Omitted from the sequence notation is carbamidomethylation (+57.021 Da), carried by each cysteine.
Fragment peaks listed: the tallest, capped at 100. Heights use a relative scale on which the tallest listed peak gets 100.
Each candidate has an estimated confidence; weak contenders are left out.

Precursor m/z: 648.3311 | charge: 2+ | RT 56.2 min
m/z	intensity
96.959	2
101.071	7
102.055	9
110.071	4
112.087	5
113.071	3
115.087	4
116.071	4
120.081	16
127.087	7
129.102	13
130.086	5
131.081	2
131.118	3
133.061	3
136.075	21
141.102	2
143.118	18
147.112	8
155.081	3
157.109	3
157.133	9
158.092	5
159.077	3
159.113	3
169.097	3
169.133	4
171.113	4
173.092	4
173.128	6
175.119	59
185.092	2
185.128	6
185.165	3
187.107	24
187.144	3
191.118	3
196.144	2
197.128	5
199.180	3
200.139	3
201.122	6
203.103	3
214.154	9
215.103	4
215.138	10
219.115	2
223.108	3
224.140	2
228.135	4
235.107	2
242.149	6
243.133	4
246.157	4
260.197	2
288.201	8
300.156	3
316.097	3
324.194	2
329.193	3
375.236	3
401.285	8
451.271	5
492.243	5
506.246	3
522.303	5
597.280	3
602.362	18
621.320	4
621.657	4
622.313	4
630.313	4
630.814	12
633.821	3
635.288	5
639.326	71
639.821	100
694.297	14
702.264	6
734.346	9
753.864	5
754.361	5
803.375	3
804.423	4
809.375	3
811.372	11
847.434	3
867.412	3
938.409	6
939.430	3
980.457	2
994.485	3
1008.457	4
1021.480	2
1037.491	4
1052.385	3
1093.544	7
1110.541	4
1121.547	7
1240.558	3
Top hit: QLVESDINSLR and a sodium ion in place of a proton (+21.982 Da), position not fixed by the fragments (prob. 0.90)
From protein: Keratin, type I cuticular Ha3-II (KRT33B, Q14525); Location: 153-163; Organism: Homo sapiens
Fragment ions: 175.119 [y1] | 288.201 [y2] | 375.236 [y3] | 602.362 [y5] | 804.423 [y7] | 242.149 [b2] | 492.243 [b4] | 694.297 [b6] | 1008.457 [b9] | 1121.547 [b10] | 157.109 [y1-H2O] | 158.092 [y1-NH3] | 938.409 [y8-NH3] | 1037.491 [y9-NH3] | 224.140 [b2-H2O] | 324.194 [b3-NH3] | 101.071 [a1] | 214.154 [a2] | 1093.544 [a10] | 639.326 [precursor-H2O 2+] | 639.821 [precursor-NH3 2+] | 173.128 [int(SL-CO)] | 200.139 [int(IN-CO)] | 201.122 [int(SL)] | 228.135 [int(IN)] | 112.087 [immonium R-NH3]

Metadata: Sample origin: Homo sapiens. The enzyme used for digestion was trypsin. Run on Q Exactive, fragmented with HCD.